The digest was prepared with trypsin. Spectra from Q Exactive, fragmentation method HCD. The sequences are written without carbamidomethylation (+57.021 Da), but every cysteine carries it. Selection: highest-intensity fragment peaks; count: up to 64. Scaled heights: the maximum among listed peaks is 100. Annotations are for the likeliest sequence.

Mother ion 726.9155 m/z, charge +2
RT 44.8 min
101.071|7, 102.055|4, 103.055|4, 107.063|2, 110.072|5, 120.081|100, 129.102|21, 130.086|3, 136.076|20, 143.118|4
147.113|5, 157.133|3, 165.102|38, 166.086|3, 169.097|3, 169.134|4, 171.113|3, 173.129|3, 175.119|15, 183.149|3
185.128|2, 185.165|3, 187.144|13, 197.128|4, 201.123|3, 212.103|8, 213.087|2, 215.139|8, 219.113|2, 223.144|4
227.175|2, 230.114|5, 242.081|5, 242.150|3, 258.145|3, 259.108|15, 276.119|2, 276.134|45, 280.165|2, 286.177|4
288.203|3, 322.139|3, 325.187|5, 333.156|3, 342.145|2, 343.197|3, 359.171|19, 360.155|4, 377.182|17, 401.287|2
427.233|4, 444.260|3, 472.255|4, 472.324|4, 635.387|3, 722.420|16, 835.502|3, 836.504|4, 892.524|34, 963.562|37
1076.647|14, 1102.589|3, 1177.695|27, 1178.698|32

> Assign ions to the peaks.
y1+ 175.119, y2+ 288.203, y3+ 401.287, y4+ 472.324, y5+ 635.387, y6+ 722.420, y7+ 835.502, y8+ 892.524, y9+ 963.562, y10+ 1076.647, y11+ 1177.695, b2+ 276.134, b3+ 377.182, b2-NH3+ 259.108, b3-H2O+ 359.171, b3-NH3+ 360.155, b4-H2O+ 472.255, GI-CO internal 143.118, IA-CO internal 157.133, GI internal 171.113, IS-CO internal 173.129, IA internal 185.128, TI-CO internal 187.144, TI-H2O internal 197.128, IS internal 201.123, QT-H2O internal 212.103, TI internal 215.139, LL internal 227.175, QT internal 230.114, IAG internal 242.150, GIS internal 258.145, TIA internal 286.177, SYA internal 322.139, QTI-H2O internal 325.187, QTI internal 343.197, immonium Q 101.071, immonium F 120.081, immonium Y 136.076, y11+ isotope 1178.698

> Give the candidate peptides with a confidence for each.
1) FQTIAGISYALLR - almost certain

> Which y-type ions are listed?
y1, y2, y3, y4, y5, y6, y7, y8, y9, y10 and y11.

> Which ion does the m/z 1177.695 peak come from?
m/z 1177.695 is y11+: the last 11 residues (TIAGISYALLR), charge 1+.

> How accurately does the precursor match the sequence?
m/z (calc) = 726.9141; error = +1.9 ppm.

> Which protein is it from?
Uncharacterized protein (COPRO5265_0662, B5Y8B3, Coprothermobacter proteolyticus), residues 158 to 170.